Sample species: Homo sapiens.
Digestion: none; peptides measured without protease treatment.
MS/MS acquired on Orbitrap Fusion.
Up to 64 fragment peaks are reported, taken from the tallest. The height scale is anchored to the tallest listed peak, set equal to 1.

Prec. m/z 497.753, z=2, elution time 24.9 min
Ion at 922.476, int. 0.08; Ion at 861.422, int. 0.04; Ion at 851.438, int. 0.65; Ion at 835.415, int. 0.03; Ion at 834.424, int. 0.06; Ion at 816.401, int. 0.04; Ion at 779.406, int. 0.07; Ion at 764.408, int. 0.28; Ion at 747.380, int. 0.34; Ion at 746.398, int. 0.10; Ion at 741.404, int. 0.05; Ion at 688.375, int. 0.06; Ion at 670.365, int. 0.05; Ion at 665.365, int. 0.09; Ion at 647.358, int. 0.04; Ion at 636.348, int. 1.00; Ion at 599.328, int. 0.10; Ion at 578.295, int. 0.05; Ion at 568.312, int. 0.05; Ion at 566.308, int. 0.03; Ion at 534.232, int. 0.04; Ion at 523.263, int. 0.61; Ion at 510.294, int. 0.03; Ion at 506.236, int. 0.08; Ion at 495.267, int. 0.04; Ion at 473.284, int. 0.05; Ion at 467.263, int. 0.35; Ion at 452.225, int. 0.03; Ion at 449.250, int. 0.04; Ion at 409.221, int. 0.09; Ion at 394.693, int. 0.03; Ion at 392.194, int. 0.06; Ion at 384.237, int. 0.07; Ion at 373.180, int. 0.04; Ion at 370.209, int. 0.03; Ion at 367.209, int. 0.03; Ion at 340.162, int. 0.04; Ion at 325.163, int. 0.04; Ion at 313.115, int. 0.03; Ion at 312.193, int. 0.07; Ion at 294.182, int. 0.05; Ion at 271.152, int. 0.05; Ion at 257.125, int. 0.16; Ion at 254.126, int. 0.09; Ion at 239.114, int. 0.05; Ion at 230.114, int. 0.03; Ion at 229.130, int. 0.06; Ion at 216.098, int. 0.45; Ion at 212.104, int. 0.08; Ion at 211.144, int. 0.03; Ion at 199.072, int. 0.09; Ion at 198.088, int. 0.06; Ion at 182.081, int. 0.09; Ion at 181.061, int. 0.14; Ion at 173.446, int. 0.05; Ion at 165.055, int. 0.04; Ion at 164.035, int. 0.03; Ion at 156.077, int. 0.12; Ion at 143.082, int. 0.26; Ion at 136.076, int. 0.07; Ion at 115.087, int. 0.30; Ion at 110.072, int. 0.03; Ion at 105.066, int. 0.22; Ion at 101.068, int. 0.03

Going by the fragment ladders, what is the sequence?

With a charge of 2+, the precursor at m/z 497.753 amounts to 993.491 Da as a neutral molecule.

For the y series, read from the C-terminus and start from water plus a proton (19.018):
y1 156.077: +137.059 = H
y2 257.125: +101.048 = T
y3 370.209: +113.084 = L/I
y4 467.263: +97.054 = P
y5 568.312: +101.049 = T
y6 665.365: +97.053 = P
y7 779.406: +114.041 = N
The last y ion falls 215.09 short of MH+, which corresponds to maybe N + T, or Q + S; order not shown

These singly charged ions give only part of the sequence: (215.09 Da)NPTPLTH. L = Leu or Ile.

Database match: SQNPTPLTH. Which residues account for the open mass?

215.09: SQ, 215.091 by calculation
The peptide's calculated mass is 993.488 Da.

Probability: 99%
Peak annotations: imm. H 110.072; y1 156.077; b2-H2O 198.088; b2-NH3 199.072; b2 216.098; y2-H2O 239.114; y2 257.125; internal-TPL-H2O 294.182; internal-TPL 312.193; b3-NH3 313.115; internal-QNP 340.162; y3 370.209; y4-H2O 449.250; y4 467.263; internal-PTPLT 510.294; y5 568.312; y6-H2O 647.358; y6 665.365; y7 779.406
Probably co-isolated: AASQINRAY (2+), giving b2 143.082; y1 182.081; b3 230.114; y3 409.221; y4 523.263; y5 636.348; b7 741.404; y6 764.408; y7 851.438; y8 922.476